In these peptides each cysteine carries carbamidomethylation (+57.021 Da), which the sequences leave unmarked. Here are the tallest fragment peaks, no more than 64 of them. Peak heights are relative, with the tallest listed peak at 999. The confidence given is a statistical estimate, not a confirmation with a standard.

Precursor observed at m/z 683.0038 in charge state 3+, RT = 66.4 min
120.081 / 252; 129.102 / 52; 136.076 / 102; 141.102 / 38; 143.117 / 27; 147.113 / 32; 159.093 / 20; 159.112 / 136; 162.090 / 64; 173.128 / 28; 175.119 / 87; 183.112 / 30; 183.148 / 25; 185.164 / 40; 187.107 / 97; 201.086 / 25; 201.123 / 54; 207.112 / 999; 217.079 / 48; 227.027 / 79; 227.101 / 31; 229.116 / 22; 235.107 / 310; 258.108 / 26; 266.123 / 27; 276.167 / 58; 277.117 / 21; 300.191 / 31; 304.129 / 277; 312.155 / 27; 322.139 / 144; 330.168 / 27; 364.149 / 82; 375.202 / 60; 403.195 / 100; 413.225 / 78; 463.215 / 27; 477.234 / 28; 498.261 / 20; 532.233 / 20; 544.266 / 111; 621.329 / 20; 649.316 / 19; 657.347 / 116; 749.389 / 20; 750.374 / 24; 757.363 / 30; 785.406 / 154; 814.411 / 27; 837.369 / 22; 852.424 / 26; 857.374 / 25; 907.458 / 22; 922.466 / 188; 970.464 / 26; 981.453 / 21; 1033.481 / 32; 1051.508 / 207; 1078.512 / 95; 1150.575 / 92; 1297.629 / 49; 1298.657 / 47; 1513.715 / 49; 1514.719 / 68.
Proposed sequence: SFSVISEFVEHQIMHTR (near certain, 99%)
Modified residues: none
Error: -4.7 ppm
Share of listed intensity explained: 80%
Protein match: Paternally-expressed gene 3 protein (PEG3, Q9GZU2)
Protein positions: 460-476
Taxon: Homo sapiens
Observed mass: 2045.990 Da
Fragment annotation:
* 120.081 = F immonium
* 159.112 = internal SV-CO
* 173.128 = internal IS-CO
* 175.119 = y1
* 183.112 = internal IS-H2O
* 187.107 = internal SV
* 201.123 = internal IS
* 207.112 = y3^2
* 217.079 = internal SE
* 229.116 = internal VE
* 235.107 = b2
* 266.123 = internal HQ
* 276.167 = y2
* 277.117 = internal EF
* 300.191 = internal SVI
* 304.129 = b3-H2O
* 312.155 = internal ISE-H2O
* 322.139 = b3
* 330.168 = internal ISE
* 364.149 = internal SEF
* 403.195 = b4-H2O
* 413.225 = y3
* 463.215 = internal SEFV
* 477.234 = internal ISEF
* 544.266 = y4
* 621.329 = b6
* 649.316 = y10^2
* 657.347 = y5
* 750.374 = b7
* 757.363 = y12^2
* 785.406 = y6
* 922.466 = y7
* 1051.508 = y8
* 1150.575 = y9
* 1297.629 = y10
* 1513.715 = y12
* 1514.719 = y12 isotope

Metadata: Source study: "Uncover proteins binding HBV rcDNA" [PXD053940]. Source species: Homo sapiens. Recorded for this sample: strain: HepG2-NTCP-K7; material: cell extract; time: 5 min; extract: streptavidin bead pull-down, urea elution. Proteins were digested with trypsin. MS/MS on Orbitrap Exploris 480, fragmentation by HCD.